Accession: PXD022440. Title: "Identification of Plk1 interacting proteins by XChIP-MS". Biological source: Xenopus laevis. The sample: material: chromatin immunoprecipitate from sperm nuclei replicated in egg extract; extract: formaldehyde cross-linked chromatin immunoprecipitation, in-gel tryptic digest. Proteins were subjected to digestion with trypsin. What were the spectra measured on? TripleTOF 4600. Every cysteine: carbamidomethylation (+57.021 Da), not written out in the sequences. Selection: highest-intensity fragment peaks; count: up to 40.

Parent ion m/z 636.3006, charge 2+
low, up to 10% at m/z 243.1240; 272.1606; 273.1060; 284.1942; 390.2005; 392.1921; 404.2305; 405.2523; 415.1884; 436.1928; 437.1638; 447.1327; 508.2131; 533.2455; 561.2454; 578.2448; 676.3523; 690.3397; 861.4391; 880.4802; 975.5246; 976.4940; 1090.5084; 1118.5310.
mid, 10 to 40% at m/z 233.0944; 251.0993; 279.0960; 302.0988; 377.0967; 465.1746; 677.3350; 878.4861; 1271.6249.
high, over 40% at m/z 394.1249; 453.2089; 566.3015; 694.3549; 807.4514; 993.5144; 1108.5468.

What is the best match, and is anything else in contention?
{"YDDALQIYDR": 0.99}

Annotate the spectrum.
694.3549 y5, 807.4514 y6, 993.5144 y8, 566.3015 y4, 394.1249 b3, 1108.5468 y9, 453.2089 y3, 677.3350 y5-17, 279.0960 b2, 878.4861 y7, 465.1746 b4, 251.0993 a2, 302.0988 internal-DDA, 676.3523 y5-18, 415.1884 internal-DDAL, 436.1928 y3-17, 404.2305 y6^2+, 578.2448 b5, 861.4391 y7-17, 976.4940 y8-17, 1090.5084 y9-18

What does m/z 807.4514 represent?
Identity of m/z 807.4514: y6 - the last 6 residues (LQIYDR), charge 1+.

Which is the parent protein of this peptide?
ER membrane protein complex subunit 2-A (emc2-a, Q6INS3), residues 103 to 112 (not unique: other genes encoding it, 1).

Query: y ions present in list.
y3, y4, y5, y6, y7, y8 and y9.